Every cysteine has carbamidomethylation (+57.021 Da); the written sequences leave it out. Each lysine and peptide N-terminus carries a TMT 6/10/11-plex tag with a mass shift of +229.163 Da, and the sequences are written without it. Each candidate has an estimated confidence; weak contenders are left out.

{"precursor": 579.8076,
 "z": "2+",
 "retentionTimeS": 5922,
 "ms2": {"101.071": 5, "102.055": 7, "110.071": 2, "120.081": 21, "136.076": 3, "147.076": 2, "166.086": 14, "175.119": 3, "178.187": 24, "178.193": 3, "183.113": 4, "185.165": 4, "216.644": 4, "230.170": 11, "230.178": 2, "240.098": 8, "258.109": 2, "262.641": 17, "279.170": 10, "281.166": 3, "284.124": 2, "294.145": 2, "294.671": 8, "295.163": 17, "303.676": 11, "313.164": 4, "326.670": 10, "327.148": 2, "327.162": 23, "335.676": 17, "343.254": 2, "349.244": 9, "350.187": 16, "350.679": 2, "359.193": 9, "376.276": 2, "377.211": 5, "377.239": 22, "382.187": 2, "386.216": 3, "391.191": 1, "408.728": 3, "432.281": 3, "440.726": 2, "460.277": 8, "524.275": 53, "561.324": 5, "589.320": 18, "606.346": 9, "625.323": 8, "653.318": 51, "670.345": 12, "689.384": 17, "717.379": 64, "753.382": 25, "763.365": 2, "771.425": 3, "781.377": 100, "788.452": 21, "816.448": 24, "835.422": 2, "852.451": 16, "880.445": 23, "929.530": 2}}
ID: FM(+15.99)EQVIF (0.99)
Mods: oxidation on M2; Molecular formula: C52[13C]4H84N9[15N]O14S; Theoretical neutral mass: 1157.5994 Da; Precursor mass error: +1.1 ppm; Matched intensity: 63%; Backbone bonds with an ion: 6 of 6; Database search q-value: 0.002; From protein: Actin-related protein 3 (ACTR3, P61158); Protein positions: 92-98; Organism: Homo sapiens; Precursor neutral mass: 1157.601 Da
Matched peaks: 101.07 (Imm-Q), 102.06 (Imm-E), 120.08 (Imm-F), 166.09 (y1), 230.17 (tag ion), 279.17 (y2), 349.24 (a1), 377.24 (b1), 460.28 (b2-CH4SO), 524.28 (b2), 589.32 (b3-CH4SO), 625.32 (a3), 653.32 (b3), 717.38 (b4-CH4SO), 753.38 (a4), 763.37 (b4-H2O), 781.38 (b4), 816.45 (b5-CH4SO), 852.45 (a5), 880.45 (b5), 929.53 (b6-CH4SO)

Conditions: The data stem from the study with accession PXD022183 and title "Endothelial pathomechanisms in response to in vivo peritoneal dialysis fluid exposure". Source organism: Homo sapiens. Cleavage enzyme: trypsin. Spectra were acquired by HCD fragmentation; the instrument was Q Exactive.